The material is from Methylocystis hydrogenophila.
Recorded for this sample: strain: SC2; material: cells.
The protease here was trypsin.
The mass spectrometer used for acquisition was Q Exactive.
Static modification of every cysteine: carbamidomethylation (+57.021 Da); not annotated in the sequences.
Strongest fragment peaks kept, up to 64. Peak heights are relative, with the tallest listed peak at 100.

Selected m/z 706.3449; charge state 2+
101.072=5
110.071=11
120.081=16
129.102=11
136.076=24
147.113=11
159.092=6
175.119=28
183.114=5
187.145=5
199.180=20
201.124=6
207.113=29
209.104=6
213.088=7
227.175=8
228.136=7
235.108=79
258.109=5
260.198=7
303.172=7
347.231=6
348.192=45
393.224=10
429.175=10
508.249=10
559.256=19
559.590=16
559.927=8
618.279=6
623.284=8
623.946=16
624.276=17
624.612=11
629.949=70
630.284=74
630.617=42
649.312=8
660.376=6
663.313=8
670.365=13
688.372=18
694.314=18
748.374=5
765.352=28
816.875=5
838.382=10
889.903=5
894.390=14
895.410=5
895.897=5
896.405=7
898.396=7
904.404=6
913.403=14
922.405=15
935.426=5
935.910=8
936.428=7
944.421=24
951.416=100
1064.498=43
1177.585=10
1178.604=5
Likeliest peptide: AYLIGEAADDFAR
Est. probability: 0.99
Mass error: -1.9 ppm
Matched intensity: 46%
Residues whose order the peaks leave open: A1-Y2, F11-A12
Identified fragments:
mz,ion
120.081,immonium F
136.076,immonium Y
175.119,y1
199.180,int. LI-CO
207.113,a2
227.175,int. LI
235.108,b2
258.109,int. GEA
348.192,b3
393.224,y3
508.249,y4
623.284,y5
694.314,y6
765.352,y7
894.390,y8
951.416,y9
1064.498,y10
1177.585,y11